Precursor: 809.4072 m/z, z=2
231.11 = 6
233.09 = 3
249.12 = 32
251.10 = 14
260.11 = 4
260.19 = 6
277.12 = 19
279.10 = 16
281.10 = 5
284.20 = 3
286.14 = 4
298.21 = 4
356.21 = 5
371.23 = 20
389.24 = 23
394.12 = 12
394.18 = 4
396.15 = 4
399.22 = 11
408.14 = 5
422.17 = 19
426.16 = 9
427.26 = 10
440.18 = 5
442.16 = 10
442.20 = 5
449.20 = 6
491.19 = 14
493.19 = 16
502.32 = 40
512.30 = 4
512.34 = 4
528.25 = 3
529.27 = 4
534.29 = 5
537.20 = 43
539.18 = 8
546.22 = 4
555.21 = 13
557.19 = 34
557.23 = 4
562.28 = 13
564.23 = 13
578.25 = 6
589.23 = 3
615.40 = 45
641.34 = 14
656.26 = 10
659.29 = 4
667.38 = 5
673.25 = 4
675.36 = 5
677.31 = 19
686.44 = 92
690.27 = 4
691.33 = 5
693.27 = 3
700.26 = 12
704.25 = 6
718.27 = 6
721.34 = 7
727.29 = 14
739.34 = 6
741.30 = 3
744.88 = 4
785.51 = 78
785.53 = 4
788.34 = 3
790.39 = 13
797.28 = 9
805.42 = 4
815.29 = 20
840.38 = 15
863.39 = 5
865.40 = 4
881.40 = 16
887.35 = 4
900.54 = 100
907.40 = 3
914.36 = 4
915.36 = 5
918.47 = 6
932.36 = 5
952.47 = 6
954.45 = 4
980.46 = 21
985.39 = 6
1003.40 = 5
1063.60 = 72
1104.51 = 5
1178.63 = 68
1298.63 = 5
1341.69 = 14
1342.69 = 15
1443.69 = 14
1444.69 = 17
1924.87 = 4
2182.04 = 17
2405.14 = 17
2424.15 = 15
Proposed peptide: EFYDYDVALIELK
Posterior probability: 0.99
Mods: none
Molecular formula: C77H112N14O24
Theoretical neutral mass: 1616.7974 Da
Share of listed intensity explained: 67%
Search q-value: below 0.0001
Order taken from the database: E11-K13
Matched peaks:
249.12  a2
251.10  YD-CO internal
277.12  b2
279.10  YD internal
284.20  VAL internal
286.14  DVA internal
298.21  ALI internal
371.23  y3-H2O
389.24  y3
394.12  DYD internal
399.22  DVAL internal
422.17  b3-H2O
426.16  FYD internal
427.26  ALIE internal
440.18  b3
442.16  YDY internal
449.20  YDVA internal
493.19  DYDV internal
502.32  y4
537.20  b4-H2O
555.21  b4
557.19  YDYD internal
589.23  FYDY internal
615.40  y5
686.44  y6
690.27  a5
700.26  b5-H2O
718.27  b5
744.88  y12++
785.51  y7
815.29  b6-H2O
900.54  y8
914.36  b7-H2O
932.36  b7
985.39  b8-H2O
1003.40  b8
1063.60  y9
1178.63  y10
1341.69  y11
1342.69  y11 isotope
Further peaks fit a co-eluting peptide: ELHSEVDAVFSYENHLYMIK (3+), giving y5 667.38, b8 881.40, b9 980.46, y11 1444.69

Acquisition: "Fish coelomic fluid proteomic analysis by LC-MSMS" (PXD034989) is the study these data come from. Digestion protease: trypsin. Spectra were acquired on timsTOF Pro.